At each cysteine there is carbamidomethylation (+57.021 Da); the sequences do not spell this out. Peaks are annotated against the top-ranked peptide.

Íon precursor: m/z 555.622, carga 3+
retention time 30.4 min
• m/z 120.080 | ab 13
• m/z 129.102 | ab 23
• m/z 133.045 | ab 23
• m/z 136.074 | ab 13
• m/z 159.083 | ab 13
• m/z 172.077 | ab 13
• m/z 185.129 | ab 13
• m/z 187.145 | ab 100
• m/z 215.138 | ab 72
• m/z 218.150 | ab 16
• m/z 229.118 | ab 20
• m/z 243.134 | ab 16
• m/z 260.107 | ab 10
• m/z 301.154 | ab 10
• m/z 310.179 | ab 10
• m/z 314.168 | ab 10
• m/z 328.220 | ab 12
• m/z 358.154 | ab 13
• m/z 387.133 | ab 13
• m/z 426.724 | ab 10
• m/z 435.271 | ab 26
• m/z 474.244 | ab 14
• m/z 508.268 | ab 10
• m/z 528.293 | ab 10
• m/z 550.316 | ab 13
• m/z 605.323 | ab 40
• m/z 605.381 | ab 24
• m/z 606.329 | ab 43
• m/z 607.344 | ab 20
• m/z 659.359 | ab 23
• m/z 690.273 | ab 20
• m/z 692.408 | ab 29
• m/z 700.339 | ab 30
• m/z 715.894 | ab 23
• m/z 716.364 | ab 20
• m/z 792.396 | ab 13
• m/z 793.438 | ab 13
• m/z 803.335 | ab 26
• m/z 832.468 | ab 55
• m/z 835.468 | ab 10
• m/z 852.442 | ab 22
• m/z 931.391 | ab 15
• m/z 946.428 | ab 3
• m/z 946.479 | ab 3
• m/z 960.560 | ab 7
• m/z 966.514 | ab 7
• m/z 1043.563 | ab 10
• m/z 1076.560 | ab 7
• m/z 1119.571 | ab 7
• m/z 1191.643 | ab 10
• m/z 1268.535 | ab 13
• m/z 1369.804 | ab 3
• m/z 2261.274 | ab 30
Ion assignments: 435.271 y3, 605.381 y5, 692.408 y6, 852.442 y7, 426.724 y7++, 215.138 b2, 474.244 b4, 700.339 b6, 1076.560 y9-H2O, 187.145 a2, 387.133 int CPE, 120.080 imm F, 133.045 imm C(cam)
Suggested sequence: LTVCPELCSGLFIR (0.99)
Backbone bonds with an ion: 7 of 13

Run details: Recorded for this sample: organism: Schwanniomyces etchellsii; strain: CECT 11406; material: yeast cells. The enzyme used for digestion was trypsin. Spectra from TripleTOF 6600+.